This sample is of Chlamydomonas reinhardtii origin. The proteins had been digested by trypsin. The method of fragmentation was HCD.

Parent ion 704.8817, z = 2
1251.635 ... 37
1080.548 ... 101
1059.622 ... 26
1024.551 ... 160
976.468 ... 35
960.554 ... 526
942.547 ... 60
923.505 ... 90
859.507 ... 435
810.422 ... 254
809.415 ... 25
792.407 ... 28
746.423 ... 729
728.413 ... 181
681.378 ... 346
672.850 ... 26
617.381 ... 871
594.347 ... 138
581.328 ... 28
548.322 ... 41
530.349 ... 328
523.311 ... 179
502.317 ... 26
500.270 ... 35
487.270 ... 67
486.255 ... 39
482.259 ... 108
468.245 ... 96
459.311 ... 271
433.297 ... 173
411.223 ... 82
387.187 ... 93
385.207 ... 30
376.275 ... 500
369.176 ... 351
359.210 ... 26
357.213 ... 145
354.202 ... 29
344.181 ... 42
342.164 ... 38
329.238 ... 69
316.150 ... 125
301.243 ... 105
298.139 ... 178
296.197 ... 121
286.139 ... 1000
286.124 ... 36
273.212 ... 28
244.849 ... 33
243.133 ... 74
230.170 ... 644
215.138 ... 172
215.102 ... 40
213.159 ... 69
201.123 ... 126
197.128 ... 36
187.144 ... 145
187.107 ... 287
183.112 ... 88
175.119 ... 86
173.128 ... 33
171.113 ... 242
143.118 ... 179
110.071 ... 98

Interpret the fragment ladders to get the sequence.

The neutral mass calculated from the precursor m/z 704.8817 and charge 2+ is 1407.749 Da.

With water plus a proton (19.018) as the starting point, the y ladder from the C-terminus reads:
y1 376.275: +357.257 = K(+229.16)
y2 523.311: +147.036 = M(+15.99)
y3 594.347: +71.036 = A
y4 681.378: +87.031 = S
y5 810.422: +129.044 = E
y6 923.505: +113.083 = L/I
y7 1024.551: +101.046 = T
Whole peptide (MH+) minus the last y ion: 384.21 = a gap, left open

From the N-terminus, the b series, with one proton (1.007) as its origin:
b2 171.113: +170.106 = possibly A + V, or G + L/I
b3 286.139: +115.026 = D
b4 385.207: +99.068 = V
b5 486.255: +101.048 = T

So far the sequence reads [gap 170.106]DVTLESAM(+15.99)K(+229.16), with masses in place of the unread parts. L is written for L/I.

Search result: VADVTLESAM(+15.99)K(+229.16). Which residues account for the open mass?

The gap of 170.106 is VA, calculated 170.106.
The peptide's calculated mass is 1407.748 Da.

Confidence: 0.99
Fragment ions: 143.118 = a2; 171.113 = b2; 230.170 = cleaved tag; 286.139 = b3; 298.139 = DVT-H2O internal; 316.150 = DVT internal; 344.181 = TLE internal; 357.213 = a4; 376.275 = y1; 385.207 = b4; 387.187 = ADVT internal; 459.311 = y2-CH4SO; 468.245 = b5-H2O; 486.255 = b5; 523.311 = y2; 530.349 = y3-CH4SO; 581.328 = b6-H2O; 594.347 = y3; 617.381 = y4-CH4SO; 681.378 = y4; 746.423 = y5-CH4SO; 792.407 = y5-H2O; 810.422 = y5; 859.507 = y6-CH4SO; 923.505 = y6; 960.554 = y7-CH4SO; 1024.551 = y7; 1059.622 = y8-CH4SO